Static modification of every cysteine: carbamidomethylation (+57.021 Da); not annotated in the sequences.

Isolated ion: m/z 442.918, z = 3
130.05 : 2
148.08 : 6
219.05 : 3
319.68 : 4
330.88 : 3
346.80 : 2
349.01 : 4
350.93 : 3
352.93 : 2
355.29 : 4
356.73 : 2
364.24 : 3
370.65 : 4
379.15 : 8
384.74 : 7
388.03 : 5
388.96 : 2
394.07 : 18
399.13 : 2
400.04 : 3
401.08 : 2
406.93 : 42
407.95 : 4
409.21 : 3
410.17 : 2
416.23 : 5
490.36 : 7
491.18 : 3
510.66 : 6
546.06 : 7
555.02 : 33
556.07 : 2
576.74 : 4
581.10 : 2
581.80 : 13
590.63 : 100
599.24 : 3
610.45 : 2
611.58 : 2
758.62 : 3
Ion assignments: 590.63 b12++ | 555.02 b11++ | 394.07 b12+++ | 581.80 b12-H2O++ or b12-NH3++ | 148.08 y1 | 355.29 b7++
Best match: (-17.03)-QAAKKKAKAAEAE
Match confidence: high
PTMs: cyclisation to pyroglutamate on the N-terminus; Elemental formula: C57H99N17O19; Monoisotopic mass: 1325.7303 Da; Bonds covered: 3 of 12; From protein: Probable asparagine--tRNA ligase, cytoplasmic (nrs1, O94567); Residues: 81-93; Organism: Schizosaccharomyces pombe

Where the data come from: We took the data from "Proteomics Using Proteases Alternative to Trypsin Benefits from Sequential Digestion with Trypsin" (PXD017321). Sample source (organism): Schizosaccharomyces pombe OY26. Experimental condition: strain: oy26; material: whole cell lysate; extract: in-gel digest with GluC. The enzyme used for digestion was Glu-C. Recorded with CID fragmentation (instrument: LTQ Orbitrap Elite). The fragment scans are low resolution (about ±0.5 m/z).